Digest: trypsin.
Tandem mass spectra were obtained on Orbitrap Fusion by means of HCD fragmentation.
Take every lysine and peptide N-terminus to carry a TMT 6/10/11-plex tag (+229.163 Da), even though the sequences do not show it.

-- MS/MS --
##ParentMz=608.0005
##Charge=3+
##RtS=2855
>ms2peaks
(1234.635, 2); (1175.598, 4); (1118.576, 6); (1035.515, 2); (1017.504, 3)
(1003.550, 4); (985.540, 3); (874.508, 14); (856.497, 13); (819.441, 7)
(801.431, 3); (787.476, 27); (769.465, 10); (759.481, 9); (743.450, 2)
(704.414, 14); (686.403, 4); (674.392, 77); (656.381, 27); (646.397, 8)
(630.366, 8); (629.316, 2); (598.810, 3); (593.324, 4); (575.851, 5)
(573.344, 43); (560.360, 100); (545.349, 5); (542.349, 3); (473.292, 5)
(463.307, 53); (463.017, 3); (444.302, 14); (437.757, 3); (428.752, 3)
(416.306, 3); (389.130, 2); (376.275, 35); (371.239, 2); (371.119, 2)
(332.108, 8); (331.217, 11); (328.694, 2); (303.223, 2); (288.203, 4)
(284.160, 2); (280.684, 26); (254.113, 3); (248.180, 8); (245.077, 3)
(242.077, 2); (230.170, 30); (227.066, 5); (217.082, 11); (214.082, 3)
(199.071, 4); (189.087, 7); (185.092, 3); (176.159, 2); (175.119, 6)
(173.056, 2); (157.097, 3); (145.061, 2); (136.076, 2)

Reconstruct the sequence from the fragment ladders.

The neutral mass of the precursor (m/z 608.0005, 3+) is 1820.980 Da.

Here is the y series, read from the C-terminus and starting from water plus a proton (19.018):
y1 376.275: +357.257 = K(+229.16)
y2 463.307: +87.032 = S
y3 560.360: +97.053 = P
y5 704.414: +144.054 = a gap that could be G + S
y6 819.441: +115.027 = D
y8 1035.515: +216.074 = a gap that could be C + L/I, or D + T, or E + S
The gap from the last y ion to the whole peptide (MH+) is 786.47, which corresponds to an open gap

With a proton (1.007) as the starting point, the b ladder from the N-terminus reads:
b1 331.217: +330.210 = T with the terminal +229.16
b2 444.302: +113.085 = L/I
b3 573.344: +129.042 = E
b4 674.392: +101.048 = T
b5 787.476: +113.084 = L/I
b6 874.508: +87.032 = S
b7 1003.550: +129.042 = E
b8 1118.576: +115.026 = D
b9 1175.598: +57.022 = G

Joining the ladders at b 1175.598 and y 560.360: 87.04 = S

Sequence matched: TIETISEDGSPSK (theoretical mass 1820.977 Da). Caveat: nothing in these steps tells L from I.

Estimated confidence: high, 99%
Annotated peaks: 145.061 internal-GS | 157.097 internal-SP-CO | 173.056 internal-DG | 185.092 internal-SP | 189.087 internal-SE-CO | 199.071 internal-SE-H2O | 217.082 internal-SE | 227.066 internal-ED-H2O | 230.170 whole tag | 245.077 internal-ED | 280.684 y3++ | 303.223 a1 | 331.217 b1 | 332.108 internal-SED | 376.275 y1 | 389.130 internal-SEDG | 416.306 a2 | 444.302 b2 | 463.307 y2 | 542.349 y3-H2O | 545.349 a3 | 560.360 y3 | 573.344 b3 | 630.366 y4-NH3 | 646.397 a4 | 656.381 b4-H2O | 674.392 b4 | 686.403 y5-H2O | 704.414 y5 | 759.481 a5 | 769.465 b5-H2O | 787.476 b5 | 801.431 y6-H2O | 819.441 y6 | 856.497 b6-H2O | 874.508 b6 | 985.540 b7-H2O | 1003.550 b7 | 1017.504 y8-H2O | 1035.515 y8 | 1118.576 b8 | 1175.598 b9